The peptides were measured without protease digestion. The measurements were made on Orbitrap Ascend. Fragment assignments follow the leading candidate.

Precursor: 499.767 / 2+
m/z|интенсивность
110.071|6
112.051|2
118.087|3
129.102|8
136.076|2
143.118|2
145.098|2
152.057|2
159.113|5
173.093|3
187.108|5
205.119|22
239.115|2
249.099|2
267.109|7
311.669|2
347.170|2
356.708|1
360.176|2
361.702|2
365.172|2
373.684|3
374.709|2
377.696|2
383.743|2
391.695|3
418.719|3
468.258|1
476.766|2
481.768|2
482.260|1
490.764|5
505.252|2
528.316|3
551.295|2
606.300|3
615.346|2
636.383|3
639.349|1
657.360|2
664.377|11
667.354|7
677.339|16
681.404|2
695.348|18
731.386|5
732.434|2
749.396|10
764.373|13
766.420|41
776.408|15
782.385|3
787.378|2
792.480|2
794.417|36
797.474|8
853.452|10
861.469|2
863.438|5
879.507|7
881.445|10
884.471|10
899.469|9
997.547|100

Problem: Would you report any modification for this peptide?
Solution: No, there is none to report.

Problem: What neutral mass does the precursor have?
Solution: With 1.00728 as the proton mass, (m/z − 1.00728) × 2 = 997.519 Da.

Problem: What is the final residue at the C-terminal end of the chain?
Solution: V, valine.

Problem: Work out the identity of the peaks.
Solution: 110.071 imm H, 118.087 y1, 187.108 y2-H2O, 205.119 y2, 239.115 a2, 249.099 b2-H2O, 267.109 b2, 490.764 precursor-H2O^2+, 505.252 b4-H2O, 606.300 b5-H2O, 667.354 a6, 677.339 b6-H2O, 695.348 b6, 766.420 a7, 776.408 b7-H2O, 794.417 b7, 853.452 a8, 861.469 y8, 863.438 b8-H2O, 881.445 b8

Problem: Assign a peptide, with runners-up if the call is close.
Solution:
- HEKQTAVSV	secure, 99%

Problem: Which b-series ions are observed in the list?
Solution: b2, b6, b7 and b8.